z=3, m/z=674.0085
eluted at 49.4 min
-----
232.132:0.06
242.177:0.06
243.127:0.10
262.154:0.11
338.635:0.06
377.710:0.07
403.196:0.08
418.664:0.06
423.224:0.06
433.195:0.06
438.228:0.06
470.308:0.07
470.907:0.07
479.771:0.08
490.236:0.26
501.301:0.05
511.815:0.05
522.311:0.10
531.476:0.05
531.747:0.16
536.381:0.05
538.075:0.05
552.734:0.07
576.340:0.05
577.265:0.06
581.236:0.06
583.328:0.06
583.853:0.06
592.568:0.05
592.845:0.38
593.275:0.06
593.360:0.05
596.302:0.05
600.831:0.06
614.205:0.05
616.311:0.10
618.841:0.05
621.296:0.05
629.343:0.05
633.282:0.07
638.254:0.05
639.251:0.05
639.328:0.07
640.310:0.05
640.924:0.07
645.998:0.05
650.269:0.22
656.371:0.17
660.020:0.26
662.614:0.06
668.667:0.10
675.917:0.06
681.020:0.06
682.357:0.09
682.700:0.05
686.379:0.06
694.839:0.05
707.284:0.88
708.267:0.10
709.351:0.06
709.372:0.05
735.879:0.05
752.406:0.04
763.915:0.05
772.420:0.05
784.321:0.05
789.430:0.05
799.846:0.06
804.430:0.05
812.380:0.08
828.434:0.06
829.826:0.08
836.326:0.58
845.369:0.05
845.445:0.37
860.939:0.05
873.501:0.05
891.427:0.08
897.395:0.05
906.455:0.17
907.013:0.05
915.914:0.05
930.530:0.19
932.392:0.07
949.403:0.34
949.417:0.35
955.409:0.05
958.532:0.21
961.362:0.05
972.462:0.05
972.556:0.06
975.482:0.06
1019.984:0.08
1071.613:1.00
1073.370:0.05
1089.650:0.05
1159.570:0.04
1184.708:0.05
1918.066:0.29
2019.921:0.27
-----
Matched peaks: y5 (403.196) | y6 +S (490.236) | y7 +C(+57.02) (650.269) | y8 +G (707.284) | y9 +E (836.326) | y9^2+ (418.664) | y10 +L (949.417) | y11^2+ +L (531.747) | b4 (470.308) | b7 +YPD (845.445) | b7^2+ (423.224) | b8 +I (958.532) | b8^2+ (479.771) | b9 +L (1071.613) | b10 +L (1184.708) | b10^2+ (592.845) | y10-NH3 (932.392) | b7-NH3 (828.434) | b10-H2O^2+ (583.853) | a8 (930.530)
ID: LVTRYPDILLEGC(+57.02)SGGGGR
Estimated probability: 90%
Theoretical neutral mass: 2019.0208 Da
Share of listed intensity explained: 47%
Neutral mass: 2019.004 Da
Order not shown by the fragments: L1-R4, Y5-D7, G15-R19

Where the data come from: For digestion, trypsin was used.